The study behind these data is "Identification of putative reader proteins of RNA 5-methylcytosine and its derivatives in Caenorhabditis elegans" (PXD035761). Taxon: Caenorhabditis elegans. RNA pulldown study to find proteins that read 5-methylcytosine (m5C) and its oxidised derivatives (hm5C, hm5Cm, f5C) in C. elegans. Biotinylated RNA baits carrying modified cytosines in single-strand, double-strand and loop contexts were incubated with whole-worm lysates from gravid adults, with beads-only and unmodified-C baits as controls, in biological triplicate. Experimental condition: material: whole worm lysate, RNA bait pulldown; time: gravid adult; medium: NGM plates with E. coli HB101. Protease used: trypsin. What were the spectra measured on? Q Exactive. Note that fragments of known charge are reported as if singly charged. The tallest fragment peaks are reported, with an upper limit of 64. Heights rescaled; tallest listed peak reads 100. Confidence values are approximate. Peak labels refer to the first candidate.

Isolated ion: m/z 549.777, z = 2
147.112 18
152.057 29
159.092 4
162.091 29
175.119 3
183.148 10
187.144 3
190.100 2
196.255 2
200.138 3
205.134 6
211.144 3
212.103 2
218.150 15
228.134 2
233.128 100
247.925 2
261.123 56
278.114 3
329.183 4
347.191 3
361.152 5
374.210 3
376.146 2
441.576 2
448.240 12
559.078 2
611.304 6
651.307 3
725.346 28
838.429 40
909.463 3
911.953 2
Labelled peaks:
- y1+, 147.112
- y2+, 218.150
- y3+, 347.191
- y4+, 448.240
- y5+, 611.304
- y6+, 725.346
- y7+, 838.429
- y8+, 909.463
- b2+, 261.123
- b3+, 374.210
- b5+, 651.307
- y2-H2O+, 200.138
- y3-H2O+, 329.183
- a1+, 162.091
- a2+, 233.128
- internal LN, 228.134
- internal NY, 278.114
Sequence: (+26)-YALNYTEAK
Probability: 85%
Next best: none close
Modified residues: an acetaldehyde adduct on the N-terminus; Explained intensity: 80%; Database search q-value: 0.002; Measured neutral mass: 1097.539 Da; Residues the ladder does not order: none